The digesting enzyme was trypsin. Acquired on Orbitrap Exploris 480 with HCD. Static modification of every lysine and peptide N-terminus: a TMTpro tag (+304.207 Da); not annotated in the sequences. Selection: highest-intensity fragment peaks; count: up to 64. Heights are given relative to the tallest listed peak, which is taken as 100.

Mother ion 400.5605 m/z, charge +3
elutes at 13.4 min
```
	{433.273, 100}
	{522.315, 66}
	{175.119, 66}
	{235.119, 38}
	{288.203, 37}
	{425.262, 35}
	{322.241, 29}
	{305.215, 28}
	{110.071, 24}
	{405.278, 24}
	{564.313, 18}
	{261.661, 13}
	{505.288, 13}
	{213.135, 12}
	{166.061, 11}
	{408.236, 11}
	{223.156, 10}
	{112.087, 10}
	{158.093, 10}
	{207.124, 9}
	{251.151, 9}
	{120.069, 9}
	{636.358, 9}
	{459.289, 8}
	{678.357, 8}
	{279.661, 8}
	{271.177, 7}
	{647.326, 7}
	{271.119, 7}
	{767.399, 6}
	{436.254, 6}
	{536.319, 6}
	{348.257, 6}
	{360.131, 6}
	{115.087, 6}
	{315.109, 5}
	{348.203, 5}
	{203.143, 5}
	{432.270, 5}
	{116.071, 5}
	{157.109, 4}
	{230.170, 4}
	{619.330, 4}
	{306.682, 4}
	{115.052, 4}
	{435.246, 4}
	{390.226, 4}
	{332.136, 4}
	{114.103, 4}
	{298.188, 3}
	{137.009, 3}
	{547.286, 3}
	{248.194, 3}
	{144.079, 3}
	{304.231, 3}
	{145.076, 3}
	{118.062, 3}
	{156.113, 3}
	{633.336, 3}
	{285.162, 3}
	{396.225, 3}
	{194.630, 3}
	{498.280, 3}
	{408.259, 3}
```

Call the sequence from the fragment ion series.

The neutral mass of the precursor (m/z 400.5605, 3+) is 1198.660 Da.

From the C-terminus, the y series, with water plus one proton (19.018) as its origin:
y1 175.119: +156.101 = R
y2 288.203: +113.084 = L/I
y3 425.262: +137.059 = H
y4 522.315: +97.053 = P
y5 636.358: +114.043 = N
y6 767.399: +131.041 = M
Interval from the last y ion to the full peptide (MH+): 432.27 = Q with the terminal +304.21

Series: b; read from: N-terminus; start: a proton (1.007):
b1 433.273: +432.266 = Q with the terminal +304.21
b2 564.313: +131.040 = M
b3 678.357: +114.044 = N

The peptide comes out as QMNPHIR, calculated mass 1198.657 Da. The steps do not tell L from I, so the letters chosen there are not shown by the ladders.

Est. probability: 0.99
Identified fragments:
immonium H 110.071
immonium R-NH3 112.087
y1-H2O 157.109
y1-NH3 158.093
y1 175.119
int(PH-CO) 207.124
y3++ 213.135
int(HI-CO) 223.156
int(PH) 235.119
int(HI) 251.151
y4++ 261.661
y2-NH3 271.177
y2 288.203
cleaved tag 305.215
int(PHI) 348.203
a1 405.278
y3-NH3 408.236
y3 425.262
b1 433.273
y4-NH3 505.288
y4 522.315
a2 536.319
b2-NH3 547.286
b2 564.313
y5-NH3 619.330
y5 636.358
b3 678.357
y6 767.399